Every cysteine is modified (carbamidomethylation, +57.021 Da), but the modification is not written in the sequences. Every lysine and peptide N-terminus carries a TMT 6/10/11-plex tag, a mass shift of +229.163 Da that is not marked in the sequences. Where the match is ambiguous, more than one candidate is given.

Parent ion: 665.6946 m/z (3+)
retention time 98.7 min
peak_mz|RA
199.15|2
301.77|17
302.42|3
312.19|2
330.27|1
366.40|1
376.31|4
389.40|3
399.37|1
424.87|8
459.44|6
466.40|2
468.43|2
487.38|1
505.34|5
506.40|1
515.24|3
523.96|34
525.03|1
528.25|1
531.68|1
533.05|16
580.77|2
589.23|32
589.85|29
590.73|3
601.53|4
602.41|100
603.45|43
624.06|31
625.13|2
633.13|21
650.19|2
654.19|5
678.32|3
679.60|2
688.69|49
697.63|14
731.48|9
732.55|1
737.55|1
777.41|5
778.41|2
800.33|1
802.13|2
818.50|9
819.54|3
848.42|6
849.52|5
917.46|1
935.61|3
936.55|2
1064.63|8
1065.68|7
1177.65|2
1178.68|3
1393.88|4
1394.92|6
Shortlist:
1) EGVYVASELSEPEK (very high, 99%)
Molecular formula: C83[13C]8H145N17[15N]2O30 | Explained intensity: 82% | Cleavages seen: 11 of 13 | Taxon: Paratrimastix pyriformis | Order taken from the database: E1-V3
Explained peaks: 301.77 (y3 2+) | 376.31 (y1) | 424.87 (b6 2+) | 459.44 (b7-H2O 2+) | 468.43 (b7 2+) | 505.34 (y2) | 506.40 (y2 isotope) | 515.24 (b3) | 523.96 (b8-H2O 2+) | 533.05 (b8 2+) | 589.23 (b9 2+) | 602.41 (y3) | 603.45 (y3 isotope) | 624.06 (b10-H2O 2+) | 633.13 (b10 2+) | 678.32 (b4) | 688.69 (b11-H2O 2+) | 697.63 (b11 2+) | 731.48 (y4) | 732.55 (y4 isotope) | 777.41 (b5) | 778.41 (b5 isotope) | 818.50 (y5) | 819.54 (y5 isotope) | 848.42 (b6) | 935.61 (b7) | 1064.63 (b8) | 1177.65 (b9) | 1393.88 (b11)

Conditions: Origin (species): Paratrimastix pyriformis. Experimental condition: material: cells; tmt channels: differential centrifugation subcellular fractions (LOPIT). enzyme=trypsin. These are CID spectra acquired on Orbitrap Fusion. Low-resolution MS/MS; allow 0.5 m/z on fragment masses.